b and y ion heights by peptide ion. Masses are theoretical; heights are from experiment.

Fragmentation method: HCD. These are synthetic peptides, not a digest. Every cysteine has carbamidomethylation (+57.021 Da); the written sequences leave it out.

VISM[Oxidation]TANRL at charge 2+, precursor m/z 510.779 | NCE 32
132.102	20 = y1
213.160	210 = b2
288.203	20 = y2
300.192	40 = b3
361.187	20 = y6^2
402.246	60 = y3
404.703	50 = y7^2
461.245	40 = y8^2
473.283	170 = y4
574.331	420 = y5
721.366	110 = y6
808.398	1000 = y7
921.482	70 = y8

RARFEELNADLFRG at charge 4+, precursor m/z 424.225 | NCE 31
232.140	110 = y2
246.650	40 = y4^2
266.161	10 = b4^2
330.682	120 = b5^2
363.193	20 = b9^3
379.209	800 = y3
395.204	730 = b6^2
451.746	430 = b7^2
492.293	620 = y4
508.767	1000 = b8^2
544.286	220 = b9^2
601.799	480 = b10^2
607.320	270 = y5
660.358	30 = b5
678.357	60 = y6

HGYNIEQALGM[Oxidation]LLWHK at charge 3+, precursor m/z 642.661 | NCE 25
147.113	200 = y1
195.088	200 = b2
284.172	400 = y2
357.664	500 = b6^2
421.693	600 = b7^2
450.742	300 = y7^2
457.212	900 = b8^2
470.251	400 = y3
472.194	200 = b4
507.284	400 = y8^2
513.754	100 = b9^2
542.265	200 = b10^2
542.802	100 = y9^2
583.335	200 = y4
585.278	600 = b5
606.832	200 = y10^2
615.782	400 = b11^2
672.324	100 = b12^2
696.419	200 = y5
714.321	500 = b6
842.379	400 = b7
843.455	100 = y6
866.448	100 = y14^2
890.435	200 = b15^2
894.959	200 = y15^2
900.476	1000 = y7
913.416	800 = b8
1013.560	300 = y8
1026.500	100 = b9
1084.597	200 = y9

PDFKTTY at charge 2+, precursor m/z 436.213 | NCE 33
182.081	950 = y1
213.087	1000 = b2
283.129	360 = y2
295.153	70 = b5^2
345.676	90 = b6^2
360.155	320 = b3
384.177	90 = y3
488.250	200 = b4
512.271	370 = y4
589.298	110 = b5
659.340	270 = y5
690.346	50 = b6
774.367	310 = y6

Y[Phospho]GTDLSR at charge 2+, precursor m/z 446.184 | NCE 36
175.119	350 = y1
262.151	700 = y2
301.058	290 = b2
375.235	1000 = y3
402.106	140 = b3
490.262	730 = y4
591.310	380 = y5
648.331	700 = y6

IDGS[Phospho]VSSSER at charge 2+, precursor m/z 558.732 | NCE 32
175.119	80 = y1
229.118	320 = b2
286.140	70 = b3
304.162	30 = y2
391.194	70 = y3
478.226	210 = y4
565.258	1000 = y5
664.326	210 = y6
831.324	30 = y7
888.346	130 = y8
1003.373	260 = y9